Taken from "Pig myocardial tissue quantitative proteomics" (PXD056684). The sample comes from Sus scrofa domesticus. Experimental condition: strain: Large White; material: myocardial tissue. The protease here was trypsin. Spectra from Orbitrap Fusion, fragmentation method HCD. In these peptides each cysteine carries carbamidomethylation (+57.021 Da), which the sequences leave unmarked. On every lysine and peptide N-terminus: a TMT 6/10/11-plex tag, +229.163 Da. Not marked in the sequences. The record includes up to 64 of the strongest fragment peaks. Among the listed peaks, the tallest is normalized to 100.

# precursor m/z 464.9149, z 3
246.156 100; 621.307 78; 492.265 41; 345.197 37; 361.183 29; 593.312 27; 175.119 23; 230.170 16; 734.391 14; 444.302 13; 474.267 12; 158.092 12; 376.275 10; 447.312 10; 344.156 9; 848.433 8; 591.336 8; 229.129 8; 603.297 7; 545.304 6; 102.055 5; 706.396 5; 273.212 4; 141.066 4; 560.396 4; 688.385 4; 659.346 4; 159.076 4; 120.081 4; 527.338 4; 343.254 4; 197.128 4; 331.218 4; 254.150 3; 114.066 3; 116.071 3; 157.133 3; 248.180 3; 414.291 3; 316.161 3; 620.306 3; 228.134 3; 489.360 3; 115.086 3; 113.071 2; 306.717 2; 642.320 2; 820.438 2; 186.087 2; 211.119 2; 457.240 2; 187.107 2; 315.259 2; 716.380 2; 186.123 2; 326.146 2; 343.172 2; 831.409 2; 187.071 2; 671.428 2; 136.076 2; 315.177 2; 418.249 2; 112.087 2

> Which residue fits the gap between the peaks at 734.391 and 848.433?
The difference is 114.042, which corresponds to asparagine (N), residue mass 114.043.

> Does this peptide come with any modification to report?
Yes, the peptide bears deamidation on N8.

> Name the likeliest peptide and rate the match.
{"DFELNALN[Deamidated]AR": "almost certain, 99%"}

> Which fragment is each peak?
immonium E: 102.055
immonium R-NH3: 112.087
immonium F: 120.081
y1-NH3: 158.092
internal N[Deamidated]A-CO: 159.076
y1: 175.119
internal NA: 186.087
internal N[Deamidated]A: 187.071
internal LN: 228.134
y2-NH3: 229.129
whole tag: 230.170
y2: 246.156
y3-H2O: 343.172
y3-NH3: 344.156
b1: 345.197
y3: 361.183
y4-NH3: 457.240
y4: 474.267
b2: 492.265
y5: 545.304
a3: 593.312
b3-H2O: 603.297
b3: 621.307
y6-NH3: 642.320
y6: 659.346
a4: 706.396
b4-H2O: 716.380
b4: 734.391
a5: 820.438
b5-NH3: 831.409
b5: 848.433

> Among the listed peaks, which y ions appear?
y1, y2, y3, y4, y5 and y6.

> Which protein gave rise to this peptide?
Myosin-7 (MYH7, P79293), residues 1084 to 1093 (other genes whose proteins hold it: 16).

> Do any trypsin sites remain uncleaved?
Missed cleavages: none.